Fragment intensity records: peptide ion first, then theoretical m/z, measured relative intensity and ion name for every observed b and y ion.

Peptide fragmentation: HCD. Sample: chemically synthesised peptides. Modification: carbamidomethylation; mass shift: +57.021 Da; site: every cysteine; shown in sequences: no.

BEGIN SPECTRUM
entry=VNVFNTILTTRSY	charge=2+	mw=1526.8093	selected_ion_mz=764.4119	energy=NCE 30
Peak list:
214.119:100% = b2
313.187:42% = b3
425.214:7% = y3
460.255:3% = b4
526.262:13% = y4
574.298:1% = b5
627.310:34% = y5
675.346:3% = b6
740.394:52% = y6
788.430:3% = b7
853.478:28% = y7
954.525:28% = y8
1068.568:49% = y9
1215.637:53% = y10
1259.711:2% = b11
1314.705:15% = y11
1428.748:3% = y12
END SPECTRUM

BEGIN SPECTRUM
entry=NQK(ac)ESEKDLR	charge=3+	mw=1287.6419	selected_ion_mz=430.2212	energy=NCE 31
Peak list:
175.119:10% = y1
243.109:4% = b2
266.166:6% = y4++
288.203:100% = y2
330.687:1% = y5++
374.203:14% = y6++
403.230:21% = y3
438.725:25% = y7++
443.717:3% = b7++
523.777:24% = y8++
531.325:11% = y4
587.807:2% = y9++
660.367:4% = y5
747.400:14% = y6
876.442:9% = y7
886.427:9% = b7
END SPECTRUM

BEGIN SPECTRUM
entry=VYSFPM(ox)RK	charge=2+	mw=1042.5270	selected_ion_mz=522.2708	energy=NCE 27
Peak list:
147.113:5% = y1
263.139:44% = b2
274.155:4% = y4++
303.214:2% = y2
347.689:5% = y5++
350.171:18% = b3
391.205:33% = y6++
450.249:1% = y3
472.737:55% = y7++
497.239:1% = b4
547.302:54% = y4
694.370:18% = y5
781.403:100% = y6
897.429:1% = b7
944.466:12% = y7
END SPECTRUM

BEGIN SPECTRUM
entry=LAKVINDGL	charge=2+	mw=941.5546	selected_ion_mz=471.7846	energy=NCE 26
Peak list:
132.102:96% = y1
185.128:52% = b2
189.123:61% = y2
304.150:14% = y3
313.223:18% = b3
320.213:5% = b6++
377.727:30% = b7++
406.237:25% = b8++
412.292:55% = b4
415.243:6% = y8++
418.193:34% = y4
525.376:57% = b5
531.277:14% = y5
630.346:8% = y6
639.419:21% = b6
754.446:42% = b7
758.441:99% = y7
811.467:100% = b8
829.478:80% = y8
END SPECTRUM

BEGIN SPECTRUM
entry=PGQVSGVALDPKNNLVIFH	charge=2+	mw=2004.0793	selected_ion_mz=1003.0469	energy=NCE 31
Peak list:
155.081:5% = b2
156.077:95% = y1
283.140:100% = b3
303.145:80% = y2
382.208:51% = b4
416.229:38% = y3
469.241:17% = b5
515.298:11% = y4
526.262:18% = b6
625.330:42% = b7
628.382:3% = y5
689.360:3% = b14++
696.367:28% = b8
742.425:3% = y6
745.902:3% = b15++
795.436:5% = b16++
809.452:20% = b9
812.446:5% = y15++
856.468:8% = y7
861.981:5% = y16++
924.479:80% = b10
926.010:6% = y17++
954.521:3% = y18++
984.562:3% = y8
1081.615:95% = y9
1196.642:12% = y10
1309.726:9% = y11
1380.763:22% = y12
1479.832:3% = y13
1490.796:3% = b15
1536.853:8% = y14
1589.865:6% = b16
1623.885:9% = y15
1702.949:3% = b17
END SPECTRUM

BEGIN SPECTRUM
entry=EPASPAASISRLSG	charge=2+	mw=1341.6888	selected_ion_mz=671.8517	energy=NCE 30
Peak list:
163.071:3% = y2
227.103:4% = b2
298.140:4% = b3
385.172:9% = b4
432.257:3% = y4
479.769:42% = y10++
519.289:12% = y5
523.285:8% = y11++
553.262:1% = b6
607.330:5% = y13++
632.373:10% = y6
719.405:39% = y7
790.442:40% = y8
861.479:15% = y9
958.532:100% = y10
1045.564:14% = y11
1116.601:11% = y12
END SPECTRUM

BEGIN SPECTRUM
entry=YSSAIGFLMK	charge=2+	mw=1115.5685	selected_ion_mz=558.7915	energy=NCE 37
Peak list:
147.113:35% = y1
251.103:41% = b2
278.153:70% = y2
338.135:4% = b3
354.709:2% = y6++
390.228:1% = y7++
391.237:53% = y3
409.172:3% = b4
538.306:25% = y4
595.327:100% = y5
708.411:51% = y6
779.448:26% = y7
866.480:58% = y8
953.512:40% = y9
END SPECTRUM

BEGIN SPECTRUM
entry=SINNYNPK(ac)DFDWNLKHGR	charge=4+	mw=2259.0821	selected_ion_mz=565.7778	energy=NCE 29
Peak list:
175.119:3% = y1
201.123:15% = b2
232.140:8% = y2
315.166:4% = b3
362.714:1% = y6++
369.199:20% = y3
429.209:6% = b4
455.754:19% = y7++
497.294:12% = y4
513.267:12% = y8++
518.932:100% = y12+++
556.946:1% = y13+++
586.802:16% = y9++
592.273:13% = b5
610.378:6% = y5
644.315:59% = y10++
706.315:6% = b6
724.421:8% = y6
729.368:12% = y11++
777.894:66% = y12++
803.368:2% = b7
834.916:13% = y13++
910.501:5% = y7
916.447:5% = y14++
1025.528:3% = y8
1172.596:1% = y9
1287.623:3% = y10
END SPECTRUM

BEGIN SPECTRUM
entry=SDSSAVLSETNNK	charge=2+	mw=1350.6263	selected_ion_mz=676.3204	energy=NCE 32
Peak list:
147.113:3% = y1
203.066:38% = b2
261.156:10% = y2
290.098:17% = b3
375.199:15% = y3
377.130:3% = b4
448.167:23% = b5
476.246:28% = y4
547.236:12% = b6
605.289:17% = y5
660.320:4% = b7
692.321:81% = y6
805.405:100% = y7
904.473:52% = y8
975.511:21% = y9
1062.543:12% = y10
1149.575:8% = y11
END SPECTRUM

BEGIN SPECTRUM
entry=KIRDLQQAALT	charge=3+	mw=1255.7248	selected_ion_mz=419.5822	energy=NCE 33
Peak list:
120.066:100% = y1
233.150:9% = y2
257.161:2% = b4++
313.703:3% = b5++
377.732:15% = b6++
398.287:2% = b3
441.761:36% = b7++
477.280:48% = b8++
512.799:18% = b9++
626.398:5% = b5
754.457:10% = b6
882.516:3% = b7
953.553:4% = b8
1024.590:8% = b9
END SPECTRUM

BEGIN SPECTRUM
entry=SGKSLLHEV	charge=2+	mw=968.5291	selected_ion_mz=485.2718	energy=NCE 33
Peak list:
118.086:8% = y1
145.061:16% = b2
247.129:7% = y2
273.156:18% = b3
360.188:23% = b4
362.211:88% = b7++
384.188:100% = y3
413.245:33% = y7++
426.732:55% = b8++
441.756:23% = y8++
473.272:25% = b5
497.272:25% = y4
586.356:93% = b6
610.356:19% = y5
697.388:98% = y6
723.415:47% = b7
825.483:9% = y7
852.457:3% = b8
882.504:5% = y8
END SPECTRUM

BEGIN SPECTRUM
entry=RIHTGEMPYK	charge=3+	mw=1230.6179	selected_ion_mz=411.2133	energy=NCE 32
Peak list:
147.113:38% = y1
204.129:17% = b3++
254.653:8% = b4++
270.192:20% = b2
283.164:11% = b5++
310.176:19% = y2
347.685:100% = b6++
407.229:52% = y3
413.205:26% = b7++
461.732:3% = b8++
508.299:2% = b4
538.269:12% = y4
543.263:2% = b9++
565.320:4% = b5
667.312:3% = y5
694.363:41% = b6
724.333:14% = y6
825.404:28% = b7
END SPECTRUM

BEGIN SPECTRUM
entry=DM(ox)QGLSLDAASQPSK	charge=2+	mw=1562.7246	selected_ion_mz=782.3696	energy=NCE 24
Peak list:
147.113:4% = y1
234.145:4% = y2
263.070:25% = b2
331.198:90% = y3
391.128:19% = b3
448.150:27% = b4
459.256:8% = y4
546.288:23% = y5
561.234:29% = b5
617.325:17% = y6
648.266:10% = b6
651.338:23% = y13++
688.362:17% = y7
724.856:4% = y14++
761.350:8% = b7
803.389:41% = y8
876.377:6% = b8
916.473:34% = y9
947.414:4% = b9
1003.505:100% = y10
1018.451:11% = b10
1105.483:4% = b11
1116.589:17% = y11
1173.611:44% = y12
1233.542:13% = b12
1301.670:20% = y13
END SPECTRUM